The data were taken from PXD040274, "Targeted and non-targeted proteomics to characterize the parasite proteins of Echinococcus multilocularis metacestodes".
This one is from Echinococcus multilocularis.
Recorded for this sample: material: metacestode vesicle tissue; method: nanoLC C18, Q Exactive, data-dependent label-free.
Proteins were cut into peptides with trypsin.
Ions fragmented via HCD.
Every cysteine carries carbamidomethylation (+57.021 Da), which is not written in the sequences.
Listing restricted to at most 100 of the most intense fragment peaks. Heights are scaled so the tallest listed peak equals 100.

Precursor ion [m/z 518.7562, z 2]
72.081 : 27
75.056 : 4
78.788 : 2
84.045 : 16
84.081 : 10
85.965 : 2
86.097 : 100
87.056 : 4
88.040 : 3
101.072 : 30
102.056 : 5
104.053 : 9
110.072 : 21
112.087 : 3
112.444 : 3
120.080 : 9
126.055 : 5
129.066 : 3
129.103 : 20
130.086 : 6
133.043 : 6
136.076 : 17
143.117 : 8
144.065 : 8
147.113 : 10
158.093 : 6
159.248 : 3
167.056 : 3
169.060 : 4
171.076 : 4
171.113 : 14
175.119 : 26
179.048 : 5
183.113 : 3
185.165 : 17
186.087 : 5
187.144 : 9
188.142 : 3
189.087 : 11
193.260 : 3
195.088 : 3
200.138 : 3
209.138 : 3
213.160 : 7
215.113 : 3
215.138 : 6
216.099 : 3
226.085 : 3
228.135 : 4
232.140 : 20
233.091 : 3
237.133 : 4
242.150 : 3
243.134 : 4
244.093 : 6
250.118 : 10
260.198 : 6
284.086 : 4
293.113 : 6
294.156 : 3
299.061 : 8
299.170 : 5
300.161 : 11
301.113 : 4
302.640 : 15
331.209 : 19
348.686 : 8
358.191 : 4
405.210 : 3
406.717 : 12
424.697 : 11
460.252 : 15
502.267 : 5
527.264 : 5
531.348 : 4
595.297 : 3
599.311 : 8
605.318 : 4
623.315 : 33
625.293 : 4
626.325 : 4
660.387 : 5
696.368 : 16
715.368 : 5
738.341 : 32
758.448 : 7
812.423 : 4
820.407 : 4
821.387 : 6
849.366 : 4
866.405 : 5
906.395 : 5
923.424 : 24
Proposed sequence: LGQDYEVGR, probability 0.99
Modifications: none
Monoisotopic mass: 1035.4985 Da
Bond coverage: 8 of 8
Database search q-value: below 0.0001
Source protein: Myosin XV (EmuJ_001038000, A0A068YKH5)
Residues: 675-683
Species: Echinococcus multilocularis
Order not fixed by the main ion series: none
Interpreted peaks:
86.097,L/I immonium
623.315,y5
738.341,y6
101.072,Q immonium
72.081,V immonium
175.119,y1
923.424,y8
232.140,y2
331.209,y3
136.076,Y immonium
84.045,E-H2O immonium
460.252,y4
171.113,b2
424.697,y7-H2O++
143.117,a2
158.093,y1-NH3
244.093,QD internal
293.113,YE internal
186.087,GQ internal
866.405,y7
906.395,y8-NH3
299.170,b3
102.056,E immonium
301.113,GQD internal
849.366,y7-NH3
216.099,QD-CO internal
88.040,D immonium
112.087,R-NH3 immonium
215.113,y2-NH3